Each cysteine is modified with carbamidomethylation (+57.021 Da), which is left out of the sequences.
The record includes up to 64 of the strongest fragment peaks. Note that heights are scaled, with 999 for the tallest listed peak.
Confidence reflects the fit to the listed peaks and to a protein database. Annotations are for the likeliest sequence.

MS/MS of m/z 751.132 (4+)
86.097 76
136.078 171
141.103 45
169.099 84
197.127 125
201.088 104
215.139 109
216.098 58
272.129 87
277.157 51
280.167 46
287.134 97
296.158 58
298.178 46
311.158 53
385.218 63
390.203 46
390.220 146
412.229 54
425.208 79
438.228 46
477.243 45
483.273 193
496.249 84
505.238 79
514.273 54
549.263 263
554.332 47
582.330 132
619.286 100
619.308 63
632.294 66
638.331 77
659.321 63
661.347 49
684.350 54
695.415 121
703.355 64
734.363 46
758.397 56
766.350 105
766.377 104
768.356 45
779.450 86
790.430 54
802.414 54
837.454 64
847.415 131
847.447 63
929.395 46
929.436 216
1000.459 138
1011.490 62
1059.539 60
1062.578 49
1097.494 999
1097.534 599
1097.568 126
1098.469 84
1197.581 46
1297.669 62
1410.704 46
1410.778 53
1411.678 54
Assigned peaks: y(9)+ at 1097.494, y(20)-H2O++ at 1097.534, y(9)++ at 549.263, imm(Y) at 136.078, y(8)+ at 1000.459, int. PVTNAV at 582.330, b(8)+ at 847.415, int. PV at 197.127, a(2)+ at 215.139, y(6)+ at 766.350, int. AE at 201.088, y(5)+ at 619.286, int. TNA at 287.134, int. PA at 169.099, b(5)-H2O+ at 496.249, b(4)-H2O+ at 425.208, y(4)+ at 505.238, imm(L/I) at 86.097, b(3)-H2O+ at 296.158, int. TN at 216.098, int. YL at 277.157, int. PVT at 298.178, y(3)+ at 390.203, y(7)+ at 929.395, int. PVT-H2O at 280.167, y(12)+ at 1410.704, int. PA-CO at 141.103
Sequences that fit:
  EIAEAYLGYPVTNAVITVPAYFNDSQR 0.90
PTMs: none; Elemental formula: C137H205N33O43; Explained intensity: 59%; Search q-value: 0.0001; Source protein: Heat shock 70 kDa protein 1A (HSPA1A, P0DMV8); Position in protein: 129-155; Species: Homo sapiens; Precursor neutral mass: 3000.499 Da; Order taken from the database: E1-G8, Y9-V15, I16-V18, S25-R27

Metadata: Sample origin: Homo sapiens. Deep one-shot shotgun proteome profiling of an adult human dermal fibroblast cell line using a two-meter monolithic silica C18 capillary column without prefractionation. Triplicate measurements were merged to build a customised protein database for a project on iPS cells. Enzymatic digestion was performed using trypsin. Measured on TripleTOF 5600.